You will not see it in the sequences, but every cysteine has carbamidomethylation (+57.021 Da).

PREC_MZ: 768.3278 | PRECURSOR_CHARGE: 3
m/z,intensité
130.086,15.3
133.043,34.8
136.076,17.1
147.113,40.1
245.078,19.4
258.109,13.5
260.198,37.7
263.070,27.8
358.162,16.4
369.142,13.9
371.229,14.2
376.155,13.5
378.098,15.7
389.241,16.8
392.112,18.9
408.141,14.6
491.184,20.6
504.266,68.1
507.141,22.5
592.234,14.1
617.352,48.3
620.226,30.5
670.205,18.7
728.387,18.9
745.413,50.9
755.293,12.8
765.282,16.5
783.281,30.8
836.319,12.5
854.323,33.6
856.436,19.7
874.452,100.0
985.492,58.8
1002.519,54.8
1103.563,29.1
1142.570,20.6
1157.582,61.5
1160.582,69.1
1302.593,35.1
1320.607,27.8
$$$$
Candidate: LDM(+15.99)DEYAECGTQEQIDEIK
P(correct): 0.99
Modified residues: oxidation on M3 | Elemental formula: C94H147N23O40S2 | Mass error: -0.1 ppm | Explained intensity: 92% | Cleavages seen: 16 of 18
Peak annotations:
| m/z | ion |
|---|---|
| 874.452 | y7 |
| 1160.582 | y10 |
| 504.266 | y4 |
| 985.492 | y8-NH3 |
| 1002.519 | y8 |
| 745.413 | y6 |
| 617.352 | y5 |
| 147.113 | y1 |
| 260.198 | y2 |
| 1302.593 | y11-H2O |
| 133.043 | imm(C(cam)) |
| 854.323 | b7 |
| 783.281 | b6 |
| 620.226 | b5 |
| 1103.563 | y9 |
| 263.070 | int DM(+15.99) |
| 1320.607 | y11 |
| 507.141 | int DM(+15.99)DE |
| 1142.570 | y10-H2O |
| 491.184 | b4 |
| 856.436 | y7-H2O |
| 245.078 | int DE |
| 728.387 | y6-NH3 |
| 392.112 | int M(+15.99)DE |
| 136.076 | imm(Y) |
| 389.241 | y3 |
| 765.282 | b6-H2O |
| 358.162 | int IDE |
| 378.098 | int DM(+15.99)D |
| 130.086 | y1-NH3 |
| 408.141 | int DEY |
| 371.229 | y3-H2O |
| 592.234 | a5 |
| 258.109 | int QE |
| 376.155 | b3 |
| 755.293 | a6 |
| 836.319 | b7-H2O |

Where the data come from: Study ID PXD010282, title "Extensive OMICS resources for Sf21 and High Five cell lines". Species listed for the study: Spodoptera frugiperda and Trichoplusia ni. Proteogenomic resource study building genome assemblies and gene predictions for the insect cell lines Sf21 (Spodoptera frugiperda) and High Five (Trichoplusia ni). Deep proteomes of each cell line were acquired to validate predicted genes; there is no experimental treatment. Experimental condition: strain: High Five; material: cells; extract: tryptic peptides, high pH reversed-phase prefractionated; method: MaxQuant Andromeda peak list, HCD FTMS. Proteins were digested with trypsin. Processing: isotope clusters collapsed and converted to charge 1; other peaks left as measured.